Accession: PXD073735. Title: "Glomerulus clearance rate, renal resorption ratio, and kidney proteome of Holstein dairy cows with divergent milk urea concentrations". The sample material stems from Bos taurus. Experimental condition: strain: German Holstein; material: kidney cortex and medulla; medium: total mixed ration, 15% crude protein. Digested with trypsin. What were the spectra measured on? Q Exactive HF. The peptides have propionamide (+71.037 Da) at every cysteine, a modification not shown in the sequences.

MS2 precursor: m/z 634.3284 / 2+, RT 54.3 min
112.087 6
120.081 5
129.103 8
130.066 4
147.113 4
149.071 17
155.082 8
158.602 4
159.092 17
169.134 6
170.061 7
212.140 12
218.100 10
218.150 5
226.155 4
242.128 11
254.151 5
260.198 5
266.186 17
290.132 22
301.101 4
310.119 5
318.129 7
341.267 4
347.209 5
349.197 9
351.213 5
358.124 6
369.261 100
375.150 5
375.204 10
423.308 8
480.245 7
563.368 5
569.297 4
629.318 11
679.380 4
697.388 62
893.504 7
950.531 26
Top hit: WMGPVPPAVN(+0.98)AK (moderate, 75%)
Interpreted peaks: 129.10 -> y1-H2O | 147.11 -> y1 | 159.09 -> W immonium | 218.15 -> y2 | 254.15 -> internal-GPV | 290.13 -> a2 | 318.13 -> b2 | 349.20 -> y7²⁺ | 375.15 -> b3 | 480.25 -> internal-PPAVN(+0.98) | 697.39 -> y7 | 893.50 -> y9 | 950.53 -> y10